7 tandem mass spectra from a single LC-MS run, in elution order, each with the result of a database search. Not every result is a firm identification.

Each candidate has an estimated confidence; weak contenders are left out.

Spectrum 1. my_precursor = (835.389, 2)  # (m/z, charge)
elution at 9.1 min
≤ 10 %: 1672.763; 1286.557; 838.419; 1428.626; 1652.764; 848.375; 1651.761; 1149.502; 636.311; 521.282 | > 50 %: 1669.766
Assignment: IQAAHDSVAQEGQC(cam)R
Probability: 90%
Calculated monoisotopic mass: 1668.7638 Da
Bonds covered: 5 of 14
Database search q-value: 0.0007
Neutral mass: 1668.763 Da
Cleavage: one end was not made by the enzyme
Stretches of unproven order: I1-Q2, S7-V8, A9-R15
Peak identities:
mz,ion
848.38,y7
1149.50,y10
1286.56,y11
1428.63,y13
521.28,b5
636.31,b6
1669.77,precursor

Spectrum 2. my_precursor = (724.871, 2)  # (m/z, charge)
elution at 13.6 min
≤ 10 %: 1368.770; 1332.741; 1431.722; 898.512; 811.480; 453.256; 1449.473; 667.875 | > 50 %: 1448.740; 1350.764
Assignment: RVQS(ph)SPNLLAAGR
Probability: 55%
Neutral mass: 1447.727 Da
Peak identities:
mz,ion
811.48,y8
898.51,y9
453.26,b4-H3PO4
1448.74,precursor

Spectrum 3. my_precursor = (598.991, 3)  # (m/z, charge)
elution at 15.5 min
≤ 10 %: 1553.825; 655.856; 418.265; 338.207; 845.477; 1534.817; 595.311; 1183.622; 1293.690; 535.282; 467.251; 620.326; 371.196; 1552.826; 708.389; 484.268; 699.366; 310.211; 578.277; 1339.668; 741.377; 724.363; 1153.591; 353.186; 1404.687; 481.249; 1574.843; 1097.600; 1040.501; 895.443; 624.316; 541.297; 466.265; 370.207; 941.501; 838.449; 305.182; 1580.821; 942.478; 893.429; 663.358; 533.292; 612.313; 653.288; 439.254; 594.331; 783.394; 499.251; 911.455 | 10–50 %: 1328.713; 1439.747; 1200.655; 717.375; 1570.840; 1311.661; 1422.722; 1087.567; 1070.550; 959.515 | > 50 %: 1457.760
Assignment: no reliable match
Neutral mass: 1793.951 Da

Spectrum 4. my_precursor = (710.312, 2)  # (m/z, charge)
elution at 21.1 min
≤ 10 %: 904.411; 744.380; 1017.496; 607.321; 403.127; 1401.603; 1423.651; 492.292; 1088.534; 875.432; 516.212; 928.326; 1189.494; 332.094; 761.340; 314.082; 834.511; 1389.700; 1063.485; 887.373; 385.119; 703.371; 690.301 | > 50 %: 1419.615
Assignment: C(pyrocam)STALC(cam)HDFLGR
Probability: 70%
Neutral mass: 1418.609 Da
Peak identities:
mz,ion
492.29,y4
607.32,y5
744.38,y6
904.41,y7
1017.50,y8
1088.53,y9
332.09,b3
403.13,b4
516.21,b5
928.33,b8
887.37,y7-NH3
314.08,b3-H2O
385.12,b4-H2O
1419.62,precursor

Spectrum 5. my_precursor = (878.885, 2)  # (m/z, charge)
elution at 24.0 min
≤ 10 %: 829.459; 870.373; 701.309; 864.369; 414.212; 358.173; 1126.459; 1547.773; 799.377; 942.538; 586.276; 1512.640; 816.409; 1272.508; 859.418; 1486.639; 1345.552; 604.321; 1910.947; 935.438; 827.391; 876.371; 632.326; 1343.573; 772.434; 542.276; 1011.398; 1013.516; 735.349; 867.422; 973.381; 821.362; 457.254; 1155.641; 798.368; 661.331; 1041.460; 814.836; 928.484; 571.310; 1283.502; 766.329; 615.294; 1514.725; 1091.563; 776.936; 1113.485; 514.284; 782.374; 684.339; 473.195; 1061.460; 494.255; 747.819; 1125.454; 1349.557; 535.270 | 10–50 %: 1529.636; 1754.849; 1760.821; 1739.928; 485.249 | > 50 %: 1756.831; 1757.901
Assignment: LNWAFNM(ox)YDLDGD(-h2o)GK
Probability: 80%
Other candidates: LNWAFNM(ox)YDLD(-h2o)GDGK, 5%
Same sequence; the site is what is uncertain.
Neutral mass: 1755.755 Da
Peak identities (first sequence):
mz,ion
358.17,y4
473.20,y5
586.28,y6
701.31,y7
864.37,y8
1011.40,y9
1125.45,y10
1272.51,y11
1343.57,y12
1529.64,y13
414.21,b3
485.25,b4
632.33,b5
1512.64,y13-NH3
615.29,b5-NH3
876.37,b7-NH3
457.25,a4
604.32,a5
870.37,precursor-NH3 2+

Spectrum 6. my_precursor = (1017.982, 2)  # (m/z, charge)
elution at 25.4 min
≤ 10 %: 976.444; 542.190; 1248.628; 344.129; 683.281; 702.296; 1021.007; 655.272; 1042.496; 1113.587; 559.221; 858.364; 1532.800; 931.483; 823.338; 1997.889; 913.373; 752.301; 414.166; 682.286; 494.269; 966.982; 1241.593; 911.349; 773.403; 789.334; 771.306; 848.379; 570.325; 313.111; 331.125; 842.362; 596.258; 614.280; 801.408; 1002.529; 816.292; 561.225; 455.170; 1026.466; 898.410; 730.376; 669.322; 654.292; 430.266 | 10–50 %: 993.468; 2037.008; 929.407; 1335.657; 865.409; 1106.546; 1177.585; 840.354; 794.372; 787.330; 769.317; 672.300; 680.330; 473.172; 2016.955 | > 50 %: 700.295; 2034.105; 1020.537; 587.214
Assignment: C(pyrocam)LSENISAAIQANGEM(ox)VTK
Probability: 70%
Neutral mass: 2033.949 Da
Peak identities:
mz,ion
494.27,y4
680.33,y6
794.37,y7
865.41,y8
993.47,y9
1106.55,y10
1177.59,y11
1248.63,y12
1335.66,y13
344.13,b3
473.17,b4
587.21,b5
700.30,b6
787.33,b7
858.36,b8
929.41,b9
1042.50,b10
1241.59,b12
430.27,y4-CH4SO
730.38,y7-CH4SO
801.41,y8-CH4SO
848.38,y8-NH3
976.44,y9-NH3
1113.59,y11-CH4SO
682.29,b6-H2O
683.28,b6-NH3
769.32,b7-H2O
840.35,b8-H2O
559.22,a5
672.30,a6
331.13,int. SEN

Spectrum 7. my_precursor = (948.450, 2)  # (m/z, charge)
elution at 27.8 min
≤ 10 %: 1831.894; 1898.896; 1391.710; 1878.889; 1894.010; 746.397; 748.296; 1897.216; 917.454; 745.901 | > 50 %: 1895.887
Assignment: C(pyrocam)FDVKDVQM(ox)LQDAISK
Probability: 40%
Neutral mass: 1894.885 Da
Peak identities:
mz,ion
1391.71,y12
745.90,y13 2+
748.30,b6
1895.89,precursor
746.40,y13 2+ isotope

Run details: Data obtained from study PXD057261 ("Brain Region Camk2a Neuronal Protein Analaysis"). Organism: Mus musculus. Recorded for this sample: extract: BONCAT-labelled protein enrichment (DBCO beads). Protease used: trypsin. Instrument of acquisition: timsTOF Pro.